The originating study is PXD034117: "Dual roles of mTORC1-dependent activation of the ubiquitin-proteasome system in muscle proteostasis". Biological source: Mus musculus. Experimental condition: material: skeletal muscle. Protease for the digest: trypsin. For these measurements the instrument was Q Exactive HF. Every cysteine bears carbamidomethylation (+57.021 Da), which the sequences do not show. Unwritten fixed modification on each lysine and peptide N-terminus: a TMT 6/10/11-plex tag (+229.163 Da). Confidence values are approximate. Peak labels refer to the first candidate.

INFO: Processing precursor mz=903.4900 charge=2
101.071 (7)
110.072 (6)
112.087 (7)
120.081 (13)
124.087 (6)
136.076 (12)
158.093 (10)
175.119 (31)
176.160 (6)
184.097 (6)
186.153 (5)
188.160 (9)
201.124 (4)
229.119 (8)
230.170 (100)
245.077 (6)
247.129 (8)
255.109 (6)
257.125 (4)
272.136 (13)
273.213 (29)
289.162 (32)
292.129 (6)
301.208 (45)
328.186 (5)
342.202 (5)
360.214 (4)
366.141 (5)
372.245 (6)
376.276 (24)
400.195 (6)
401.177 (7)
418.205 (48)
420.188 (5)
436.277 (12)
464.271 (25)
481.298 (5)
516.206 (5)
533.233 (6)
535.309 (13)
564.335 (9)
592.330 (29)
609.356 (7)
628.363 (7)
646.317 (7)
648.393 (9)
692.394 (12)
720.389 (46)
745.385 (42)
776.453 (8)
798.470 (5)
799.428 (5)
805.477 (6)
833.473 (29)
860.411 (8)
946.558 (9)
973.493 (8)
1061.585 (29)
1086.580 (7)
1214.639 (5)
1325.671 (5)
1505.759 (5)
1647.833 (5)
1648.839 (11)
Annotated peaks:
175.119  y1 +R
289.162  y2 +N
418.205  y3 +E
533.233  y4 +D
646.317  y5 +L
745.385  y6 +V
860.411  y7 +D
973.493  y8 +L
1086.580  y9 +I
1214.639  y10 +Q
1505.759  y12 +YQ
301.208  b1 +A
464.271  b2 +Y
592.330  b3 +Q
720.389  b4 +Q
833.473  b5 +I
946.558  b6 +L
1061.585  b7 +D
158.093  y1-NH3
272.136  y2-NH3
400.195  y3-H2O
401.177  y3-NH3
516.206  y4-NH3
1325.671  y11-NH3
273.213  a1
436.277  a2
564.335  a3
692.394  a4
805.477  a5
201.124  int(LD-CO)
229.119  int(LD)
245.077  int(DE)
257.125  int(QQ)
292.129  int(YQ)
328.186  int(LDV)
342.202  int(ILD)
420.188  int(YQQ)
101.071  imm. Q
112.087  imm. R-NH3
136.076  imm. Y
230.170  tag ion
What it could be:
1. AYQQILDVLDENR: 0.99
Chemical formula: C76[13C]4H129N20[15N]O26
Error: +7.3 ppm
Bonds covered: 12 of 12
Protein match: Mitochondrial fission factor (Mff, Q6PCP5)
Protein positions: 187-199
Organism: Mus musculus
Measured neutral mass: 1804.965 Da
Residues whose order the peaks leave open: none